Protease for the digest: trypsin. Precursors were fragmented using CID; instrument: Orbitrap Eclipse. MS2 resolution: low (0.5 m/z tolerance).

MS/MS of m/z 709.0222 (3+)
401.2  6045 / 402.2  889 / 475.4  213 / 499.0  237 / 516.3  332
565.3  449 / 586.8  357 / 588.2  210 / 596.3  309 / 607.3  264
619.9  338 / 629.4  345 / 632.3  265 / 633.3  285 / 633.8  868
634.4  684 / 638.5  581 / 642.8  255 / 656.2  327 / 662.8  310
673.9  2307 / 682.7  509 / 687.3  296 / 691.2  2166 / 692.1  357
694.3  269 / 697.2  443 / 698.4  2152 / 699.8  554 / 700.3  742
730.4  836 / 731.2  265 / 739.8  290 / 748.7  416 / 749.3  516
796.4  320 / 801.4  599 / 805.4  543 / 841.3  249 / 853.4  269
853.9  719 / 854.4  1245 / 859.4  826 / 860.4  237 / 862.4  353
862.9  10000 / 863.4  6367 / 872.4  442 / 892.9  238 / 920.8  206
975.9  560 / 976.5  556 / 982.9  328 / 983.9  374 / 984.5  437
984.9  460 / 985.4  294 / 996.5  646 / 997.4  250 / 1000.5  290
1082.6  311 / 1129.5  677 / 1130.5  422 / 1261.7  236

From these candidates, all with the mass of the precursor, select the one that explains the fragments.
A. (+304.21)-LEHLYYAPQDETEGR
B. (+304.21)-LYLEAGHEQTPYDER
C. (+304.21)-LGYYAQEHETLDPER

Which one? C, (+304.21)-LGYYAQEHETLDPER. Totals of matched b and y ions: 2 for A, 5 for B and 21 for C.

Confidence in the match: 0.99
Peak labels: 401.2 (y3) | 516.3 (y4) | 629.4 (y5) | 730.4 (y6) | 859.4 (y7) | 996.5 (y8) | 662.8 (y11^2) | 475.4 (b2) | 638.5 (b3) | 801.4 (b4) | 1000.5 (b6) | 1129.5 (b7) | 565.3 (b7^2) | 633.8 (b8^2) | 698.4 (b9^2) | 862.9 (b12^2) | 975.9 (b14^2) | 402.2 (y3 M+1) | 731.2 (y6 M+1) | 860.4 (y7 M+1) | 997.4 (y8 M+1) | 1130.5 (b7 M+1)